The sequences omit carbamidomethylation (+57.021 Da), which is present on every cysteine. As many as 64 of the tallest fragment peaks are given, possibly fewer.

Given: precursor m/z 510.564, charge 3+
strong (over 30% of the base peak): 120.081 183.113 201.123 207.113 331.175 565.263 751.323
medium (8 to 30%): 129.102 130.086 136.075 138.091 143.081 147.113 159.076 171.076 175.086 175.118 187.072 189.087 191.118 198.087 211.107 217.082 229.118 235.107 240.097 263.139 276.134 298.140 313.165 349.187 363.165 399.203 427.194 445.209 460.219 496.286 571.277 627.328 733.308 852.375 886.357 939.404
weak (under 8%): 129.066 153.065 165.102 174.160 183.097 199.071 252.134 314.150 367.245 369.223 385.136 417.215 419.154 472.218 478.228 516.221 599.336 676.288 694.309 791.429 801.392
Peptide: EVSFQSTGESEW(+15.99)K (confidence 0.90)
Modifications: oxidation on W12
Molecular formula: C66H96N16O26
Calculated monoisotopic mass: 1528.6682 Da
Matched intensity: 47%
Bonds covered: 9 of 12
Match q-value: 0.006
From protein: Complement component 1 Q subcomponent-binding protein, mitochondrial (C1QBP, Q07021)
Position in protein: 208-220
Organism: Homo sapiens
Precursor neutral mass: 1528.670 Da
Order not shown by the fragments: E1-V2, S3-Q5
Labelled peaks: {"imm F": 120.081, "y2-H2O": 331.175, "a2": 201.123, "y4": 565.263, "y6": 751.323, "y2": 349.187, "y1-H2O": 129.102, "y1": 147.113, "b3-H2O": 298.140, "b2-H2O": 211.107, "b2": 229.118, "y7": 852.375, "y8": 939.404, "y1-NH3": 130.086, "b4-H2O": 445.209, "y3-H2O": 460.219, "int(SFQ)": 363.165, "y6-H2O": 733.308, "y5": 694.309, "int(SEW(+15.99))": 419.154, "y3": 478.228, "y5-H2O": 676.288}

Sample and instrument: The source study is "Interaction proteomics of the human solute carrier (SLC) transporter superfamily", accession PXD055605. Sample from Homo sapiens. Sample conditions: strain: HEK 293 Jump In T-REx; material: cells; genotype: overexpression of strep-HA-tagged SLC15A3; treatment: doxycycline induction; dose: 1 µg/mL doxycycline; time: 24 h induction; medium: high-glucose DMEM with 10% FBS; extract: StrepTactin affinity purification. Proteins were digested with trypsin. Measured on Q Exactive (HCD).